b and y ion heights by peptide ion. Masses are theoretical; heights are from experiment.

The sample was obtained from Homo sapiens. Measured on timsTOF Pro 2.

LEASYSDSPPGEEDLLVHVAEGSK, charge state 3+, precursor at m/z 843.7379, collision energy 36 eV
243.13 40 b2
314.17 26 b3
364.19 81 y7++
401.20 51 b4
420.21 88 y4
491.25 54 y5
526.81 63 y10++
564.27 50 b5
590.31 41 y6
651.30 76 b6
713.36 26 y13++
727.37 53 y7
741.88 91 y14++
766.33 51 b7
790.40 49 y15++
826.44 31 y8
838.93 100 y16++
853.36 41 b8
882.44 48 y17++
939.53 47 y9
939.96 52 y18++
983.47 63 y19++
1052.61 57 y10
1065.01 35 y20++
1108.52 88 y21++
1144.04 56 y22++
1296.68 30 y12
1425.72 8 y13
1579.80 17 y15

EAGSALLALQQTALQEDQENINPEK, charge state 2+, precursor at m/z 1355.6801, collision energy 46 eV
373.21 69 y3
416.18 91 b5
487.25 52 y4
529.26 12 b6
642.35 100 b7
713.38 44 b8
714.38 59 y6
826.47 22 b9
843.42 51 y7
954.53 30 b10
1183.63 58 b12
1527.73 10 y13
1628.78 29 y14

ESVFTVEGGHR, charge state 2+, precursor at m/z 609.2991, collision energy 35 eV
217.08 5 b2
312.18 23 y2
316.15 30 b3
369.20 11 y3
426.22 32 y4
555.26 48 y5
564.27 8 b5
654.33 38 y6
663.33 8 b6
755.38 100 y7
902.45 48 y8
906.42 9 b9
1001.52 11 y9
1043.48 9 b10
1088.55 1 y10

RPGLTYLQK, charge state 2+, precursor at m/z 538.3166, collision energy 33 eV
254.16 89 b2
424.27 29 b4
525.31 39 b5
551.32 100 y4
688.38 48 b6
765.45 20 y6
801.46 71 b7
919.52 49 y8
929.52 90 b8

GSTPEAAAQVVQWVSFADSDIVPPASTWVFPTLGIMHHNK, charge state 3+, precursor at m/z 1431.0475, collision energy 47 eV
790.41 100 y13++
912.44 59 b10
1017.02 65 y18++
1066.56 41 y19++
1390.70 62 y25++
1579.82 53 y13

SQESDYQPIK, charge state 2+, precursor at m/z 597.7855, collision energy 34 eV
485.31 31 y4
648.37 92 y5
710.26 42 b6
763.40 100 y6
838.32 30 b7
850.43 70 y7
979.47 61 y8

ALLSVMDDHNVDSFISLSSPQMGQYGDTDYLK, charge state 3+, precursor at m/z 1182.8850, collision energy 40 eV
754.36 32 y6
758.34 73 y13++
811.38 61 y7
829.40 96 b15++
845.37 66 y15++
929.46 88 b17++
974.45 82 y8
1129.04 62 b21++
1159.53 71 y10
1194.56 88 b22++
1287.10 100 b24++

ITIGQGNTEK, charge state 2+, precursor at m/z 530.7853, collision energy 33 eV
215.14 66 b2
377.20 40 y3
385.24 18 b4
491.25 41 y4
548.27 41 y5
676.33 54 y6
733.35 100 y7
846.43 69 y8
914.46 47 b9
947.48 24 y9

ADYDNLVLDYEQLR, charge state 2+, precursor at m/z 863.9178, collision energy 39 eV
545.30 30 y4
692.29 100 b6
708.37 65 y5
823.39 70 y6
936.48 62 y7
1035.55 72 y8

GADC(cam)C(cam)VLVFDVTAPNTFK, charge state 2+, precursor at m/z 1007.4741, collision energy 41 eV
606.32 100 y5
663.22 54 b6
677.36 16 y6
776.31 47 b7
778.41 42 y7
875.38 31 b8
877.48 34 y8
992.50 41 y9
1022.44 35 b9
1137.47 37 b10
1139.57 73 y10
1236.54 23 b11
1238.64 19 y11
1337.59 36 b12

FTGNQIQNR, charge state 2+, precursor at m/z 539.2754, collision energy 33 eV
289.16 37 y2
417.22 37 y3
530.30 53 y4
658.36 33 y5
772.41 49 y6
829.43 100 y7
903.43 33 b8
930.48 63 y8

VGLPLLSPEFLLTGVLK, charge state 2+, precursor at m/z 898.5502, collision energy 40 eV
270.18 30 b3
367.23 58 b4
480.32 96 b5
517.33 93 y5
593.40 38 b6
680.43 28 b7
777.49 70 b8
890.57 91 y8
1019.61 100 y9
1116.67 81 y10
1203.70 83 y11
1316.78 77 y12
1526.92 42 y14

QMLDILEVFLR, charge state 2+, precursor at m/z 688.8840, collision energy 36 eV
435.27 12 y3
534.34 66 y4
663.38 43 y5
776.47 66 y6
889.55 34 y7
1004.58 51 y8
1117.66 100 y9